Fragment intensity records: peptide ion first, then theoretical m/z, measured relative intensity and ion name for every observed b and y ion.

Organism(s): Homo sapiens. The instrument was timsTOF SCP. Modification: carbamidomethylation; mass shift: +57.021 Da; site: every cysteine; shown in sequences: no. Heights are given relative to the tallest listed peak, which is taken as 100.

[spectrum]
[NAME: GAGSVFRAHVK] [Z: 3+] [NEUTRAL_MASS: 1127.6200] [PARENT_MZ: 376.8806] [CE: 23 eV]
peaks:
MZ 246.181 INT 36 (y2)
MZ 383.240 INT 19 (y3)
MZ 428.761 INT 21 (y7^2+)
MZ 454.277 INT 27 (y4)
MZ 472.277 INT 20 (y8^2+)
MZ 500.788 INT 100 (y9^2+)
MZ 610.378 INT 36 (y5)
MZ 757.447 INT 2 (y6)
MZ 982.522 INT 2 (b10)

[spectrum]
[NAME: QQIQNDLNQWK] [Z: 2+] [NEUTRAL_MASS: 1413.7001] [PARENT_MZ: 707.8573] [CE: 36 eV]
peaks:
MZ 257.124 INT 40 (b2)
MZ 333.192 INT 73 (y2)
MZ 370.208 INT 29 (b3)
MZ 461.251 INT 33 (y3)
MZ 498.267 INT 37 (b4)
MZ 575.294 INT 84 (y4)
MZ 612.310 INT 4 (b5)
MZ 688.378 INT 33 (y5)
MZ 803.405 INT 90 (y6)
MZ 917.448 INT 100 (y7)
MZ 1045.506 INT 47 (y8)
MZ 1158.590 INT 16 (y9)

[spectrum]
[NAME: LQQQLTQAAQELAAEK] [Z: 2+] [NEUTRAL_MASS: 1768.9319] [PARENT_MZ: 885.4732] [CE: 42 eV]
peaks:
MZ 242.150 INT 30 (b2)
MZ 276.155 INT 51 (y2)
MZ 347.193 INT 50 (y3)
MZ 370.208 INT 54 (b3)
MZ 418.230 INT 50 (y4)
MZ 498.267 INT 36 (b4)
MZ 531.314 INT 30 (y5)
MZ 611.351 INT 100 (b5)
MZ 660.356 INT 59 (y6)
MZ 712.399 INT 63 (b6)
MZ 788.415 INT 52 (y7)
MZ 840.457 INT 29 (b7)
MZ 859.452 INT 45 (y8)
MZ 911.495 INT 27 (b8)
MZ 930.489 INT 31 (y9)
MZ 1058.548 INT 54 (y10)
MZ 1110.590 INT 60 (b10)
MZ 1159.595 INT 56 (y11)

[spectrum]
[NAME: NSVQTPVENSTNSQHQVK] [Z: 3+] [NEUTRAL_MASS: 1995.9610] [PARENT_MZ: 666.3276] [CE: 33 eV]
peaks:
MZ 301.151 INT 89 (b3)
MZ 374.240 INT 30 (y3)
MZ 429.209 INT 25 (b4)
MZ 511.299 INT 28 (y4)
MZ 514.760 INT 39 (y9^2+)
MZ 530.257 INT 34 (b5)
MZ 571.781 INT 38 (y10^2+)
MZ 627.310 INT 46 (b6)
MZ 636.302 INT 59 (y11^2+)
MZ 639.357 INT 3 (y5)
MZ 685.837 INT 42 (y12^2+)
MZ 726.378 INT 23 (b7)
MZ 726.389 INT 18 (y6)
MZ 734.363 INT 100 (y13^2+)
MZ 784.887 INT 42 (y14^2+)
MZ 840.432 INT 40 (y7)
MZ 848.916 INT 38 (y15^2+)
MZ 898.450 INT 33 (y16^2+)
MZ 941.480 INT 26 (y8)
MZ 941.966 INT 49 (y17^2+)
MZ 969.464 INT 19 (b9)
MZ 1028.512 INT 52 (y9)
MZ 1142.555 INT 23 (y10)
MZ 1271.586 INT 18 (b12)
MZ 1271.597 INT 19 (y11)

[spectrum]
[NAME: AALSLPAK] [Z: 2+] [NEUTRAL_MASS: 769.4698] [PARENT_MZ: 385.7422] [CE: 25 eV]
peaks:
MZ 218.150 INT 5 (y2)
MZ 256.166 INT 7 (b3)
MZ 315.203 INT 100 (y3)
MZ 343.198 INT 5 (b4)
MZ 428.287 INT 24 (y4)
MZ 456.282 INT 4 (b5)
MZ 515.319 INT 62 (y5)
MZ 628.403 INT 71 (y6)
MZ 699.440 INT 26 (y7)

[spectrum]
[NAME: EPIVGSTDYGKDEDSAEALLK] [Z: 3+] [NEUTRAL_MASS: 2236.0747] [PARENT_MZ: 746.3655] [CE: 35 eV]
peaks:
MZ 260.197 INT 47 (y2)
MZ 340.187 INT 24 (b3)
MZ 373.281 INT 29 (y3)
MZ 423.732 INT 53 (y8^2+)
MZ 439.255 INT 38 (b4)
MZ 444.318 INT 24 (y4)
MZ 573.361 INT 18 (y5)
MZ 574.285 INT 37 (b11^2+)
MZ 583.309 INT 18 (b6)
MZ 609.814 INT 53 (y11^2+)
MZ 638.325 INT 36 (y12^2+)
MZ 696.320 INT 64 (b13^2+)
MZ 719.857 INT 73 (y13^2+)
MZ 731.430 INT 51 (y7)
MZ 777.370 INT 49 (y14^2+)
MZ 827.894 INT 20 (y15^2+)
MZ 846.457 INT 27 (y8)
MZ 871.410 INT 35 (y16^2+)
MZ 897.389 INT 40 (b17^2+)
MZ 899.921 INT 100 (y17^2+)
MZ 949.455 INT 55 (y18^2+)
MZ 989.450 INT 43 (b19^2+)
MZ 1005.997 INT 34 (y19^2+)
MZ 1090.526 INT 28 (y10)

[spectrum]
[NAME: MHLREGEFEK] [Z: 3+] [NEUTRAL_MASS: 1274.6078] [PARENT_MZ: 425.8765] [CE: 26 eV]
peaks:
MZ 269.107 INT 28 (b2)
MZ 276.155 INT 23 (y2)
MZ 382.191 INT 33 (b3)
MZ 423.224 INT 22 (y3)
MZ 427.203 INT 36 (b7^2+)
MZ 500.737 INT 2 (b8^2+)
MZ 504.261 INT 100 (y8^2+)
MZ 538.292 INT 31 (b4)
MZ 565.258 INT 25 (b9^2+)
MZ 572.791 INT 20 (y9^2+)
MZ 609.288 INT 14 (y5)
MZ 738.330 INT 15 (y6)
MZ 853.398 INT 25 (b7)
MZ 894.432 INT 13 (y7)
MZ 1007.516 INT 17 (y8)

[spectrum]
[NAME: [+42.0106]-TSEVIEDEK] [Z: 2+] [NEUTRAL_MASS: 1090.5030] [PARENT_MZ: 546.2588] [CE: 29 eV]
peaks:
MZ 276.155 INT 53 (y2)
MZ 360.140 INT 53 (b3)
MZ 459.209 INT 73 (b4)
MZ 520.225 INT 100 (y4)
MZ 633.309 INT 78 (y5)
MZ 732.377 INT 51 (y6)
MZ 861.420 INT 56 (y7)

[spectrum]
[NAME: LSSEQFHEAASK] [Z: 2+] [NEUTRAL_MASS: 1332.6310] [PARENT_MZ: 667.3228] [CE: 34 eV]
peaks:
MZ 234.145 INT 48 (y2)
MZ 305.182 INT 45 (y3)
MZ 376.219 INT 100 (y4)
MZ 417.198 INT 39 (b4)
MZ 505.262 INT 44 (y5)
MZ 545.257 INT 29 (b5)
MZ 642.321 INT 42 (y6)
MZ 692.325 INT 18 (b6)
MZ 789.389 INT 65 (y7)
MZ 829.384 INT 40 (b7)
MZ 917.448 INT 21 (y8)
MZ 958.427 INT 29 (b8)
MZ 1046.490 INT 58 (y9)
MZ 1100.501 INT 28 (b10)
MZ 1133.522 INT 27 (y10)
MZ 1187.533 INT 41 (b11)
MZ 1220.554 INT 9 (y11)

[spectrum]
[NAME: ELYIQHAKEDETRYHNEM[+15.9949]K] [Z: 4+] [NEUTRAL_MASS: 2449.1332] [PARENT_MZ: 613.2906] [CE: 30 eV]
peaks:
MZ 243.134 INT 100 (b2)
MZ 423.191 INT 37 (y3)
MZ 547.756 INT 27 (y8^2+)
MZ 669.791 INT 73 (y10^2+)
MZ 734.312 INT 84 (y11^2+)
MZ 833.878 INT 56 (y13^2+)
MZ 902.408 INT 88 (y14^2+)

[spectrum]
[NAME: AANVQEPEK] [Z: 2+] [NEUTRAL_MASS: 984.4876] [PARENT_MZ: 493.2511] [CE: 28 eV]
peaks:
MZ 257.124 INT 49 (b3)
MZ 356.193 INT 38 (b4)
MZ 373.208 INT 53 (y3)
MZ 484.251 INT 6 (b5)
MZ 502.251 INT 100 (y4)
MZ 613.294 INT 48 (b6)
MZ 630.309 INT 61 (y5)
MZ 729.378 INT 69 (y6)
MZ 843.421 INT 44 (y7)
MZ 914.458 INT 6 (y8)